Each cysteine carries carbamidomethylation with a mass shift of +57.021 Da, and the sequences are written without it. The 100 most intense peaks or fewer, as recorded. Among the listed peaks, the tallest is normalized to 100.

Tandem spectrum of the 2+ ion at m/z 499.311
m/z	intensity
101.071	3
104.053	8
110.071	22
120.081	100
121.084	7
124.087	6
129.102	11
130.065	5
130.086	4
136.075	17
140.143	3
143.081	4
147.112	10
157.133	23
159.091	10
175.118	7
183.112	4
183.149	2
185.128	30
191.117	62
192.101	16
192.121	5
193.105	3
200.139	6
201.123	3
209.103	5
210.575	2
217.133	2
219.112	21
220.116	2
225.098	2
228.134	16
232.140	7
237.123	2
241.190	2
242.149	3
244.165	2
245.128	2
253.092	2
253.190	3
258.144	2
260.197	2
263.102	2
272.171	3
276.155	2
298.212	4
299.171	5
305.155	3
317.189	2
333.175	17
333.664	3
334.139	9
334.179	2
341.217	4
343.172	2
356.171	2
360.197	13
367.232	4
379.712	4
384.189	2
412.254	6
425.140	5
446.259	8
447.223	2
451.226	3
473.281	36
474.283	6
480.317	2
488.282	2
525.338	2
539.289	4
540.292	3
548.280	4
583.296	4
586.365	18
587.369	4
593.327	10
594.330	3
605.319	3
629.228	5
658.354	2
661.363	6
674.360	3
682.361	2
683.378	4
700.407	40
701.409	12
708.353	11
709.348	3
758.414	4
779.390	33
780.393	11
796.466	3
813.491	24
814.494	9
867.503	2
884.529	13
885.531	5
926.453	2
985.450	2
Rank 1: LALNILQGR
Chance of being right: 99%
Formula: C44H80N14O12; Theoretical neutral mass: 996.6080 Da; Source protein: Uncharacterized nucleolar protein C2C4.08-like (LOC116306413, A0A6P8J2M6); Order not shown by the fragments: none
Peaks accounted for: y6 (700.407); y4 (473.281); b2 (185.128); y7 (813.491); a2 (157.133); y5 (586.365); y3 (360.197); y8 (884.529); y6 M+1 (701.409); y7 M+1 (814.494); y1 (175.118); y2 (232.140); b4 (412.254); y4 M+1 (474.283); y8 M+1 (885.531); int ALN (299.171); y5 M+1 (587.369); b3 (298.212); y6-NH3 (683.378); int LNI (341.217); y7-NH3 (796.466); Q immonium (101.071); b5 (525.338); y8-NH3 (867.503); y3-NH3 (343.172)
Probable co-eluting peptide: AFADFLGEK, 2+, precursor 499.25. Ions: y1 (147.112); b2 (219.112); y2 (276.155); y3 (333.175); y4 (446.259); y5 (593.327); y6 (708.353); y7 (779.390); y8 (926.453)

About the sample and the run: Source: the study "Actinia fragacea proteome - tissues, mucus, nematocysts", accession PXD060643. The analysed material came from Actinia fragacea. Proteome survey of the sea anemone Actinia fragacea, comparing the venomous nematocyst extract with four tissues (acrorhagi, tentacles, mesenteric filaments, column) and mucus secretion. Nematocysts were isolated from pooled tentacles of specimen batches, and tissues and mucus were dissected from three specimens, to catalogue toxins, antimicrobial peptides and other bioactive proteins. Conditions of this sample: material: nematocysts; extract: SDT buffer protein extract, trypsin digest. enzyme=trypsin. Data were collected on Q Exactive HF.